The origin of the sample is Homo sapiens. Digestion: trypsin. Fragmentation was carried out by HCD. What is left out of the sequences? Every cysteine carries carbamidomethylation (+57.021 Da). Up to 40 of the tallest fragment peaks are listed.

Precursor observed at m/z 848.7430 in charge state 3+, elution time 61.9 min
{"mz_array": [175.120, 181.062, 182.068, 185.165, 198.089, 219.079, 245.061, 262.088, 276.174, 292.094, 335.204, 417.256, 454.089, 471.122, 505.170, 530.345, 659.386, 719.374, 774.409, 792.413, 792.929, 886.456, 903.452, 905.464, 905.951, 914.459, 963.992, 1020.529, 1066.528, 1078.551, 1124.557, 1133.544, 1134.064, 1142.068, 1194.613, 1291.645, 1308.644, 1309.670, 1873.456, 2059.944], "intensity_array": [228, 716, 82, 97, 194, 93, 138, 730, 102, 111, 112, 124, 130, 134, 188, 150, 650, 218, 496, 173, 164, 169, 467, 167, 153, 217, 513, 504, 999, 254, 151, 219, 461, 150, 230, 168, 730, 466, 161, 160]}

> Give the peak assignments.
175.120 -> y1 +R, 417.256 -> y3 +NK, 530.345 -> y4 +I, 659.386 -> y5 +E, 774.409 -> y6 +D, 903.452 -> y7 +E, 1066.528 -> y8 +Y, 1194.613 -> y9 +K, 1308.644 -> y10 +N, 792.413 -> y12^2+ +FK, 914.459 -> y14^2+ +ED, 963.992 -> y15^2+ +V, 1020.529 -> y16^2+ +L, 1142.068 -> y18^2+ +QD, 262.088 -> b2 +NM(+15.99), 505.170 -> b4 +QD, 1291.645 -> y10-NH3, 905.951 -> y14-NH3^2+, 1133.544 -> y18-NH3^2+, 198.089 -> b2-CH4SO, 245.061 -> b2-NH3, 276.174 -> internal FK

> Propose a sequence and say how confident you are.
NM(+15.99)QDLVEDFKNKYEDEINKR
Chance of being right: 99%
Competing matches: none

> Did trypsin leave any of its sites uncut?
Cleavage was missed after K10, K12 and K19, for a total of 3.

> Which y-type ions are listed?
y1, y3, y4, y5, y6, y7, y8, y9, y10, y12, y14, y15, y16 and y18.

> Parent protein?
Keratin, type II cytoskeletal 5 (KRT5, P13647), residues 246 to 265.

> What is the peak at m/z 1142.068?
You are looking at y18^2+ at m/z 1142.068, which corresponds to the last 18 residues (QDLVEDFKNKYEDEINKR), charge 2+.